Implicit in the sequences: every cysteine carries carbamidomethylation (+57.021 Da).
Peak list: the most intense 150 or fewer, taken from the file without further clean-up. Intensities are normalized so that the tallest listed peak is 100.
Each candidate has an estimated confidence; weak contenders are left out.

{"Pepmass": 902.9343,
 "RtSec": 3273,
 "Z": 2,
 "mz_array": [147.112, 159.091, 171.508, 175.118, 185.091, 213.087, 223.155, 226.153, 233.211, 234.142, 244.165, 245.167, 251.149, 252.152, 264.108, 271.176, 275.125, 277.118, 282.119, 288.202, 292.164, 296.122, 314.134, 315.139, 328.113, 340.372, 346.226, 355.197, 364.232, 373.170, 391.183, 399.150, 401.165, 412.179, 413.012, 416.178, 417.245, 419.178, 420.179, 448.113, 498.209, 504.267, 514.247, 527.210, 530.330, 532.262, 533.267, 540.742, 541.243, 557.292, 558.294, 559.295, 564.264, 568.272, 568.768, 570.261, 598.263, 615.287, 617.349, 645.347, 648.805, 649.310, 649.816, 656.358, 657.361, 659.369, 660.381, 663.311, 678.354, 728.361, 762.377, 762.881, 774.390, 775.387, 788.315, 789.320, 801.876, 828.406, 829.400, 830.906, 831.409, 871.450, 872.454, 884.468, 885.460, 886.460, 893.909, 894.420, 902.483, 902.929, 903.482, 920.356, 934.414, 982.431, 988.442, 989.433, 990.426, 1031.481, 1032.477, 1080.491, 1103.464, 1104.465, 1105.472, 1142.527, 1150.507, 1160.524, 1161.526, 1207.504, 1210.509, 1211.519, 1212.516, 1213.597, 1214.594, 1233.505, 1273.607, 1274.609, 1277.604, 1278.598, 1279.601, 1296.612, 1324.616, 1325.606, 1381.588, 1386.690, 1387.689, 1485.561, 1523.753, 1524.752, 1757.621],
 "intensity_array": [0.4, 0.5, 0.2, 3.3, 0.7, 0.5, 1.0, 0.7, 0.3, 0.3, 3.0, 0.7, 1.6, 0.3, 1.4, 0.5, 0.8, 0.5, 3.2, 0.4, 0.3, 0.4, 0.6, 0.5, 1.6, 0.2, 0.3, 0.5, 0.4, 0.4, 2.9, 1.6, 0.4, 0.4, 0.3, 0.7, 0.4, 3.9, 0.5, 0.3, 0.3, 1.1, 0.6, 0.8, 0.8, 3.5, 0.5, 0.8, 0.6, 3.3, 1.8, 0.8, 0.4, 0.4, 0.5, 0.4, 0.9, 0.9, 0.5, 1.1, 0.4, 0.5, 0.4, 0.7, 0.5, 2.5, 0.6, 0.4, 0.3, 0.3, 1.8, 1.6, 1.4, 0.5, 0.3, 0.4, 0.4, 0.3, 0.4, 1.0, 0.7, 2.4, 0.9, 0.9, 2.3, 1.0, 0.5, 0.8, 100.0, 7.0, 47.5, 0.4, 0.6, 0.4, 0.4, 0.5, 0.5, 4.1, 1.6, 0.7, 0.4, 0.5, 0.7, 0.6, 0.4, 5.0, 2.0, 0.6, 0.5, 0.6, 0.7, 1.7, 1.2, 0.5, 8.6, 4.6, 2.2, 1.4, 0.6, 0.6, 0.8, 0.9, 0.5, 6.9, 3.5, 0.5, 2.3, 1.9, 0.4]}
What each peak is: 175.118 is y1 | 417.245 is y3 | 530.330 is y4 | 659.369 is y5 | 871.450 is y7 | 1160.524 is y9 | 1273.607 is y10 | 1386.690 is y11 | 1523.753 is y12 | 762.377 is y12 2+ | 830.906 is y13 2+ | 282.119 is b3 | 419.178 is b4 | 532.262 is b5 | 645.347 is b6 | 774.390 is b7 | 934.414 is b8 | 1031.481 is b9 | 264.108 is b3-H2O | 401.165 is b4-H2O | 514.247 is b5-H2O | 391.183 is a4 | 504.267 is a5 | 617.349 is a6 | 894.420 is precursor-NH3 2+ | 902.929 is precursor 2+ | 185.091 is internal PD-CO | 213.087 is internal PD | 223.155 is internal HL-CO | 251.149 is internal HL | 275.125 is internal HH | 364.232 is internal HLL | 252.152 is internal HL iso1 | 420.179 is b4 iso1 | 533.267 is b5 iso1 | 762.881 is y12 2+ iso1 | 775.387 is b7 iso1 | 831.409 is y13 2+ iso1 | 872.454 is y7 iso1 | 1032.477 is b9 iso1 | 1161.526 is y9 iso1 | 1274.609 is y10 iso1 | 1387.689 is y11 iso1 | 1524.752 is y12 iso1
First choice: SGHHLLECPDELIER (firm)
Mods: only the fixed ones
Molecular formula: C76H121N23O26S
Precursor mass error: -1.8 ppm
Matched intensity: 31%
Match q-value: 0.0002
Protein: Retinol dehydrogenase 10 (RDH10, Q8IZV5)
Protein positions: 150-164
Specificity: one end was not made by the enzyme
Order not fixed by the main ion series: S1-G2, I13-E14

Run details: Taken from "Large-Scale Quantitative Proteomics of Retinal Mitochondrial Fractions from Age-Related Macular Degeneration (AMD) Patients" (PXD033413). This one is from Homo sapiens. Experimental condition: material: retinal pigment epithelium, organelle-enriched fraction; clinical group: early AMD (Minnesota Grading System stage 2). Cleaved with trypsin. The instrument was Orbitrap Fusion Lumos.